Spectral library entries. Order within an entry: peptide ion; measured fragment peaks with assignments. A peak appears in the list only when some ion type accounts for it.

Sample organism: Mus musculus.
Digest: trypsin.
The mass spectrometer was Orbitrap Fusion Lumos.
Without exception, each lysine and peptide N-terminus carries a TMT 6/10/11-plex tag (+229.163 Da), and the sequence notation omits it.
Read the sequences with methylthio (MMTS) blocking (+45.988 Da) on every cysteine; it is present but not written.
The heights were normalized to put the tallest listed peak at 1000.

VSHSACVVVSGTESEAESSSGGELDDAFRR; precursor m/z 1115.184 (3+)
175.119  781 [y1]; 225.098  171 [internal SH]; 230.170  982 [cleaved tag]; 275.166  492 [y4^2]; 301.243  468 [a1]; 320.684  192 [b4^2]; 329.238  505 [b1]; 332.680  424 [y5^2]; 347.197  197 [b5-H2O^2]; 356.203  376 [b5^2];
416.270  457 [b2]; 430.701  1000 [b6^2]; 446.735  155 [y7^2]; 480.235  970 [b7^2]; 490.240  112 [internal DAFR]; 525.333  174 [a3]; 529.769  546 [b8^2]; 532.298  297 [y4-NH3]; 549.325  876 [y4]; 553.329  322 [b3];
579.303  200 [b9^2]; 640.361  375 [b4]; 647.326  232 [y5-NH3]; 664.352  691 [y5]; 698.825  305 [y13^2]; 711.397  371 [b5]; 762.351  112 [y6-NH3]; 763.349  113 [y14^2]; 798.865  329 [y15^2]; 860.394  468 [b6];
906.902  212 [y17^2]; 931.466  198 [a7]; 959.462  640 [b7]; 1030.535  111 [a8]; 1058.529  624 [b8]; 1093.972  121 [y21^2]; 1109.177  157 [p-H2O^3]; 1109.512  730 [p-NH3^3]; 1118.516  121 [y10-NH3]; 1157.597  402 [b9];
1205.549  113 [y11-NH3]; 1379.616  212 [y13-NH3]; 1396.107  116 [y27^2]; 1508.147  129 [y29^2]; 1508.654  528 [y14-NH3]; 1585.201  132 [b29^2]
Conf.: 0.99

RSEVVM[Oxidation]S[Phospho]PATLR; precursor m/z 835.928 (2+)
112.087  31 [immonium R-NH3]; 175.119  175 [y1]; 230.170  153 [cleaved tag]; 288.203  51 [y2]; 386.271  41 [b1]; 389.251  28 [y3]; 539.329  28 [y5-H2O]; 557.340  441 [y5]; 585.320  39 [b3-NH3]; 602.344  61 [b3];
673.418  43 [a4]; 684.387  30 [b4-NH3]; 701.414  32 [b4]; 772.487  206 [a5]; 783.456  37 [b5-NH3]; 786.939  1000 [p-H3PO4^2]; 800.479  47 [b5]; 803.929  260 [p-CH4SO^2]; 826.924  79 [p-H2O^2]; 827.413  35 [p-NH3^2];
1016.536  156 [b7-H3PO4]
Conf.: 0.99

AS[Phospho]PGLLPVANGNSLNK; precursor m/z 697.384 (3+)
169.133  426 [internal PV-CO]; 172.071  30 [internal NG]; 197.128  232 [internal PV]; 211.144  30 [internal LP]; 230.170  373 [cleaved tag]; 243.108  32 [internal ANG]; 259.103  30 [internal GNS]; 268.165  186 [internal PGL]; 273.212  43 [a1]; 301.207  54 [b1];
370.228  358 [b2-H3PO4]; 376.275  480 [y1]; 382.208  74 [internal PVAN]; 439.229  63 [internal PVANG]; 468.205  241 [b2]; 473.291  88 [y2-NH3]; 490.318  834 [y2]; 524.302  60 [b4-H3PO4]; 603.402  351 [y3]; 613.341  42 [y10-NH3^2];
613.841  55 [y10-NH3^2+i]; 621.854  42 [y10^2]; 622.279  232 [b4]; 637.386  222 [b5-H3PO4]; 672.423  32 [y4-H2O]; 690.433  320 [y4]; 707.367  238 [a5]; 735.363  826 [b5]; 750.470  356 [b6-H3PO4]; 787.449  50 [y5-NH3];
804.475  134 [y5]; 820.451  210 [a6]; 844.471  60 [y6-NH3]; 848.446  1000 [b6]; 861.497  186 [y6]; 946.589  59 [b8-H3PO4]; 958.514  100 [y7-NH3]; 975.539  161 [y7]; 1016.572  37 [a8]; 1029.551  130 [y8-NH3];
1044.566  102 [b8]; 1046.575  121 [y8]; 1115.605  39 [b9]; 1116.609  44 [b9+i]; 1128.621  30 [y9-NH3]; 1225.673  78 [y10-NH3]; 1242.696  61 [y10]
Conf.: 0.99

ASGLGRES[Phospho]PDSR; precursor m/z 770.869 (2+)
112.087  11 [immonium R-NH3]; 175.119  19 [y1]; 230.170  31 [cleaved tag]; 244.140  15 [y2-H2O]; 262.151  188 [y2]; 273.212  14 [a1]; 301.207  18 [b1]; 474.230  38 [y4]; 485.269  16 [b8-H3PO4^2]; 543.251  22 [y5-H3PO4];
558.344  11 [b4]; 591.308  19 [b10-H3PO4^2]; 634.824  12 [b11-H3PO4^2]; 721.880  1000 [p-H3PO4^2]; 761.867  17 [p-H2O^2]; 762.357  11 [p-NH3^2]; 872.512  17 [a7]; 900.507  21 [b7]; 969.529  65 [b8-H3PO4]; 1181.607  98 [b10-H3PO4];
1279.584  19 [b10]
Conf.: 0.99

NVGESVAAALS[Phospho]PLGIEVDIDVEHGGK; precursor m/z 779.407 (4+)
102.055  203 [immonium E]; 110.071  227 [immonium H]; 230.170  799 [cleaved tag]; 314.193  448 [y4^2]; 344.145  177 [internal EVD]; 376.276  574 [y1]; 399.222  646 [internal GIEV]; 433.297  424 [y2]; 443.282  193 [b2]; 490.319  1000 [y3];
500.303  194 [b3]; 542.304  244 [y8^2]; 599.817  218 [y9^2]; 627.378  826 [y4]; 629.346  275 [b4]; 649.351  241 [y10^2]; 698.368  423 [b5-H2O]; 713.873  491 [y11^2]; 716.378  805 [b5]; 756.421  453 [y5];
770.418  173 [y12^2]; 787.451  168 [a6]; 798.926  868 [y13^2]; 815.446  627 [b6]; 886.484  760 [b7]; 903.994  261 [y15^2]; 904.495  331 [y15^2+i]; 938.503  248 [y16-H3PO4^2]; 952.501  168 [y7-H2O]; 957.519  628 [b8];
970.516  442 [y7]; 995.047  179 [y17-H3PO4^2]; 1028.557  710 [b9]; 1198.626  290 [y9]; 1210.661  349 [b11-H3PO4]; 1297.698  146 [y10]; 1426.735  215 [y11]
Conf.: 0.99

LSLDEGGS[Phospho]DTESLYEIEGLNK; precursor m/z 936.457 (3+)
136.075  359 [immonium Y]; 215.139  112 [internal EI-CO]; 230.170  543 [cleaved tag]; 243.134  76 [internal EI]; 249.159  57 [internal LY-CO]; 265.118  107 [internal YE-CO]; 277.154  66 [internal LY]; 293.113  309 [internal YE]; 343.254  123 [b1]; 376.275  401 [y1];
406.197  77 [internal LYE]; 430.286  110 [b2]; 473.291  83 [y2-NH3]; 490.318  852 [y2]; 543.369  163 [b3]; 603.402  283 [y3]; 658.396  513 [b4]; 660.423  1000 [y4]; 771.456  109 [y5-H2O]; 787.438  350 [b5];
789.465  554 [y5]; 844.460  231 [b6]; 901.481  151 [b7]; 902.549  289 [y6]; 970.503  74 [b8-H3PO4]; 971.505  75 [b8-H3PO4+i]; 1031.592  192 [y7]; 1085.528  230 [b9-H3PO4]; 1183.505  94 [b9]; 1186.576  55 [b10-H3PO4];
1194.654  155 [y8]; 1195.656  174 [y8+i]; 1266.540  61 [b10-H2O]; 1315.618  119 [b11-H3PO4]; 1402.651  89 [b12-H3PO4]; 1403.653  108 [b12-H3PO4+i]; 1482.615  130 [b12-H2O]; 1483.619  188 [b12-H2O+i]
Conf.: 0.99